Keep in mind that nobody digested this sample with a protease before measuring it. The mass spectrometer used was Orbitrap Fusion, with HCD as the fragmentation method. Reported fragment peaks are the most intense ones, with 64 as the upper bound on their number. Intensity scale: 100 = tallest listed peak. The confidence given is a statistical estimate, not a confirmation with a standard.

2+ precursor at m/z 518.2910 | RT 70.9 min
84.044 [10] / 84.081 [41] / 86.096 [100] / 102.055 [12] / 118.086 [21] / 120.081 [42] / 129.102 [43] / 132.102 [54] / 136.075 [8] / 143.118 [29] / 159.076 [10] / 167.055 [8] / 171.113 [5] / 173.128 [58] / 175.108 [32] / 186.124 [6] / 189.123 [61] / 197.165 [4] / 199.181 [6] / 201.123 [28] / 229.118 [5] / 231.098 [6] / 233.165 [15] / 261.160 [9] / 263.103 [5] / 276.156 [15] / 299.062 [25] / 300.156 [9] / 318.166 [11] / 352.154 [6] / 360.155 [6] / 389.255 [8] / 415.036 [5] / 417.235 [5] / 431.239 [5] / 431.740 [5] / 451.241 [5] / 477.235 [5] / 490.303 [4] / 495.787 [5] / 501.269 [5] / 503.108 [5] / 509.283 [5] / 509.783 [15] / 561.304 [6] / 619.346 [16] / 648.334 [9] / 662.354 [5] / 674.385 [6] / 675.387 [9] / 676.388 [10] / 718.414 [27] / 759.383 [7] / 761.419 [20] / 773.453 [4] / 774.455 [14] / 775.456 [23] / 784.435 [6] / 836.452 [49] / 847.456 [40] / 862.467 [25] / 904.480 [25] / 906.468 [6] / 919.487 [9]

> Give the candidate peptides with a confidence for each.
* TLEKFVEGL | fairly confident

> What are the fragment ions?
84.044  immonium E-H2O
84.081  immonium K-NH3
86.096  immonium L/I
102.055  immonium E
120.081  immonium F
132.102  y1
171.113  y2-H2O
189.123  y2
300.156  y3-H2O
318.166  y3
417.235  y4
509.283  p-H2O²⁺
619.346  b5
674.385  y6-H2O
718.414  b6
847.456  b7
904.480  b8
Probably co-isolated: SLGKDFLTGV, 2+, precursor 518.79. Ions: y1 118.086, y2 175.108, b2 201.123, y3 276.156, b5 501.269, b6 648.334, b7 761.419, y8 836.452, b8 862.467, b9 919.487